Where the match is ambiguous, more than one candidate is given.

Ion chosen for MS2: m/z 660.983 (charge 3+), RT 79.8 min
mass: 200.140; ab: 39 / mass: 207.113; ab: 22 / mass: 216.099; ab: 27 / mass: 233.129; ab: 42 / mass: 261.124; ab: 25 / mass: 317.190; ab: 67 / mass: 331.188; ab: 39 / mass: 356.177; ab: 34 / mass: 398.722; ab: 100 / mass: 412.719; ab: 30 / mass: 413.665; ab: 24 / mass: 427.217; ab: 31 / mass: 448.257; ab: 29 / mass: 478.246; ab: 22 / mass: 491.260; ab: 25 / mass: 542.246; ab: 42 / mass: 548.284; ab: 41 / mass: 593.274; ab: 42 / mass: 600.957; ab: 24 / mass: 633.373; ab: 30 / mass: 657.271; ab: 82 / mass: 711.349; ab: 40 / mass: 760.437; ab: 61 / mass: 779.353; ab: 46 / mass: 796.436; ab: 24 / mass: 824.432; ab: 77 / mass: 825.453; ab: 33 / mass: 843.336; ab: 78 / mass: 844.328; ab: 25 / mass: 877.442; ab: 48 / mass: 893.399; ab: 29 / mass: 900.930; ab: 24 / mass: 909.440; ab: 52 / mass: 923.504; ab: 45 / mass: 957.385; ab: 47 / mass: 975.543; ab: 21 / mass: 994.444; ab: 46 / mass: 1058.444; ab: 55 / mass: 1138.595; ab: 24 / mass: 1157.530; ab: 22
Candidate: YPIEHGIITNWDDM(ox)EK(+4)
Probability correct: 0.99
Modifications: oxidation on M14 and a SILAC label on K16
Bonds covered: 8 of 15
Order not fixed by the main ion series: I3-I8, M14-K16
Peak labels: 427.217 = y3, 542.246 = y4, 657.271 = y5, 957.385 = y7, 1058.444 = y8, 909.440 = y15++, 261.124 = b2, 923.504 = b8, 1138.595 = b10, 478.246 = y4-CH4SO, 593.274 = y5-CH4SO, 779.353 = y6-CH4SO, 413.665 = y6-NH3++, 893.399 = y7-CH4SO, 994.444 = y8-CH4SO, 877.442 = y15-CH4SO++, 900.930 = y15-NH3++, 711.349 = b12-H2O++, 233.129 = a2

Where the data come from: Organism(s): Homo sapiens. Recorded for this sample: strain: Jurkat (CD22BBz CAR clone) co-incubated with NALM6; material: cells; time: 15 min co-incubation; extract: phosphopeptides (TiO2 and Fe-NTA enrichment); fraction: high pH fraction 6. Digestion was done with trypsin. How were the spectra acquired? On Q Exactive HF-X, using HCD.